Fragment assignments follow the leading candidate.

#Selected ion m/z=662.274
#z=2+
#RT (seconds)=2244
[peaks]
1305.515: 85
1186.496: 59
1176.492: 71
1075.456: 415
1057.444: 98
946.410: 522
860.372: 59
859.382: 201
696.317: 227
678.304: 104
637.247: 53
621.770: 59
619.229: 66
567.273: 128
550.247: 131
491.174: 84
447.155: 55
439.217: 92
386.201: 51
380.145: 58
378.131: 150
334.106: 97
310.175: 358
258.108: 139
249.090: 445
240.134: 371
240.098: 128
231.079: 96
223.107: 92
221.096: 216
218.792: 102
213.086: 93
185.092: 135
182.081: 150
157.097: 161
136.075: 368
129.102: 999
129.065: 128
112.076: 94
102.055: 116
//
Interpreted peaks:
102.055 → immonium E
136.075 → immonium Y
182.081 → y1
185.092 → b2-CH4SO
221.096 → a2
231.079 → b2-H2O
240.098 → int. EQ-H2O
249.090 → b2
258.108 → int. EQ
310.175 → y2
378.131 → b3
380.145 → int. ESY
386.201 → int. QEK
439.217 → y3
447.155 → b4-H2O
550.247 → y4-NH3
567.273 → y4
678.304 → y5-H2O
696.317 → y5
859.382 → y6
946.410 → y7
1057.444 → y8-H2O
1075.456 → y8
1176.492 → y9
Proposed sequence: M[+15.9949]TESYEQEKY
Reliability: secure
Calculated mass: 1322.5336 Da | Matched intensity: 63% | Bond coverage: 9 of 9 | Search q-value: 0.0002 | Source protein: Protein Spindly (SPDL1, Q96EA4) | Position in protein: 51-60 | Residues whose order the peaks leave open: none

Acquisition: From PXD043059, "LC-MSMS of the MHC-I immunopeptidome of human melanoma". Taxonomy: Homo sapiens. The peptides under study were measured in the absence of a protease digestion step. Note that the instrument was orbitrap.